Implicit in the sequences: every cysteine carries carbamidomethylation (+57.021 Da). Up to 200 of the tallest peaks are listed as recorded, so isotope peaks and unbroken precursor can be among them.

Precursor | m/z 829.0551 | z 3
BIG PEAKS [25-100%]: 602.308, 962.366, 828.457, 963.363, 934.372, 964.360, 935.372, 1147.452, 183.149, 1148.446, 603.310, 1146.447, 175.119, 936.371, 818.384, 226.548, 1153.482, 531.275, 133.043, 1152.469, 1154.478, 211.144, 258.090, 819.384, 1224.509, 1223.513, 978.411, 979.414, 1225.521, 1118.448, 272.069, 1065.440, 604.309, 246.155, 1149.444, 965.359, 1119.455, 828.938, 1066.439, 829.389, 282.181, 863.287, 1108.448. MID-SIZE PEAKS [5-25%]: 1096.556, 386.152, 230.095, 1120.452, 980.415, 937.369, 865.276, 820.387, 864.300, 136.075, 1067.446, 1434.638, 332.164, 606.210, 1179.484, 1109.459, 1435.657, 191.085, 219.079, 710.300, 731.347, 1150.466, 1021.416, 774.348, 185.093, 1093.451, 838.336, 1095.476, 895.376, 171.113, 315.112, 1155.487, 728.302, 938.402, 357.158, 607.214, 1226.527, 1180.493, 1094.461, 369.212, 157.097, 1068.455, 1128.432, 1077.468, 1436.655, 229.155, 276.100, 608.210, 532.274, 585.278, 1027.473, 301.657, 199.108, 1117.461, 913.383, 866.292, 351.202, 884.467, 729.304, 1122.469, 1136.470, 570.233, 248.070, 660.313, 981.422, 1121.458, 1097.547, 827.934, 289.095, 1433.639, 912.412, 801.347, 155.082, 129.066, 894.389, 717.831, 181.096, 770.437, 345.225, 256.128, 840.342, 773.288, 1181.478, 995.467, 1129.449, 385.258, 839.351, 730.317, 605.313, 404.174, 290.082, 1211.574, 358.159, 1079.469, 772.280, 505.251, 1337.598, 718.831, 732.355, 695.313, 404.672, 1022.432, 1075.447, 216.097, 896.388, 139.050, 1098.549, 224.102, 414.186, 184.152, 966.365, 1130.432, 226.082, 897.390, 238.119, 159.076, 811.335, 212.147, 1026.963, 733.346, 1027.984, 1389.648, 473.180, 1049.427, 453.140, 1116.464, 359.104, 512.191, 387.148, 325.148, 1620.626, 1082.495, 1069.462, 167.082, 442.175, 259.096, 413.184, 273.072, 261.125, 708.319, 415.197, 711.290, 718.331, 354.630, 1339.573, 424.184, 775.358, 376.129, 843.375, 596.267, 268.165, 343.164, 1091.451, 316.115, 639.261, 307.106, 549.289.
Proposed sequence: M(ox)AITPYYASLM(ox)DPDNPKCPIR
Estimated confidence: very likely, 90%
Alternative assignments: none close
Molecular formula: C108H169N27O34S3 | Monoisotopic mass: 2484.1487 Da | Error: -2.1 ppm | Explained intensity: 8% | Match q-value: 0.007 | From protein: L-lysine 2,3-aminomutase (Ferpe_0541, H9UAY6) | Protein positions: 59-79 | Species: Fervidobacterium pennivorans | Precursor neutral mass: 2484.143 Da
Annotation:
* 133.043 = imm. C(cam)
* 136.075 = imm. Y
* 155.082 = b2-CH4SO
* 175.119 = y1
* 191.085 = a2
* 219.079 = b2
* 268.165 = b3-CH4SO
* 332.164 = b3
* 369.212 = b4-CH4SO
* 385.258 = y3
* 415.197 = b4-H2O
* 770.437 = y6
* 884.467 = y7
* 1026.963 = y17++
* 1027.473 = y17++ isotope
* 1096.556 = y9
* 1211.574 = y10

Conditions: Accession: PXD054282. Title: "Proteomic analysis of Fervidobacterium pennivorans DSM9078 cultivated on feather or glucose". Sample origin: Fervidobacterium pennivorans DSM 9078. Recorded for this sample: strain: DSM 9078; genome: CP003260. The protein sample was treated with trypsin for digestion. Which instrument? Orbitrap Exploris 480.